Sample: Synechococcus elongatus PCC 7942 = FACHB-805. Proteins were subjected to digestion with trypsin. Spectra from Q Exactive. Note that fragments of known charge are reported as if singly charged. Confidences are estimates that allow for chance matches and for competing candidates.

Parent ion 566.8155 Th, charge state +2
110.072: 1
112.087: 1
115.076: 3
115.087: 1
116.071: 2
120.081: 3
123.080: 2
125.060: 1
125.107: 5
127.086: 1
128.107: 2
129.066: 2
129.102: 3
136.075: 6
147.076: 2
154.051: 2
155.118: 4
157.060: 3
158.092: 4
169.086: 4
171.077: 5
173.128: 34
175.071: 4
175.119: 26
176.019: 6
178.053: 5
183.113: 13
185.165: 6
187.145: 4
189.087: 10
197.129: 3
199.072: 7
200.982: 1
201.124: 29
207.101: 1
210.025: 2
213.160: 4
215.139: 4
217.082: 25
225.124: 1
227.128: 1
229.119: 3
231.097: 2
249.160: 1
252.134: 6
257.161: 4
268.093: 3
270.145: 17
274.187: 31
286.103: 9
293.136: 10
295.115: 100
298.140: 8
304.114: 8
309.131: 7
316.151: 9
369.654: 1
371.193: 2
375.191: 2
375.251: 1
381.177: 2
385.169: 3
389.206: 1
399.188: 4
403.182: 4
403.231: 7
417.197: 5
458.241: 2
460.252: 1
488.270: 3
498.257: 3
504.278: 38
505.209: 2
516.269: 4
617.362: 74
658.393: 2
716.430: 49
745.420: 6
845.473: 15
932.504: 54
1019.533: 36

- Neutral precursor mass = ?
  Applying (m/z − 1.00728) × 2 yields 1131.616 Da.

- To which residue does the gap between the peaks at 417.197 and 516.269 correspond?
  For a gap of 99.072, the match is valine (V), with residue mass 99.068.

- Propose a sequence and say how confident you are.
  - LSSEVITQ[Deamidated]VR | 0.99

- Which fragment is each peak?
  imm(R-NH3) 112.087 | int(SS-CO) 147.076 | int(SS-H2O) 157.060 | y1-NH3 158.092 | a2 173.128 | int(SS) 175.071 | y1 175.119 | b2-H2O 183.113 | int(VI-CO) 185.165 | int(IT-CO) 187.145 | int(SE-CO) 189.087 | int(IT-H2O) 197.129 | int(SE-H2O) 199.072 | b2 201.124 | int(VI) 213.160 | int(IT) 215.139 | int(SE) 217.082 | int(EV) 229.119 | int(TQ[Deamidated]) 231.097 | y2-NH3 257.161 | b3-H2O 270.145 | y2 274.187 | int(SSE-H2O) 286.103 | int(SEV-H2O) 298.140 | int(SSE) 304.114 | int(SEV) 316.151 | a4 389.206 | b4-H2O 399.188 | int(SSEV) 403.182 | y3 403.231 | b4 417.197 | y8-NH3^2 458.241 | a5 488.270 | b5-H2O 498.257 | y4 504.278 | b5 516.269 | y5 617.362 | y6 716.430 | y7 845.473 | y8 932.504 | y9 1019.533

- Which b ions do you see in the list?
  b2, b4 and b5.

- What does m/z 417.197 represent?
  The ion observed at m/z 417.197 is b4. It represents the first 4 residues (LSSE), charge 1+.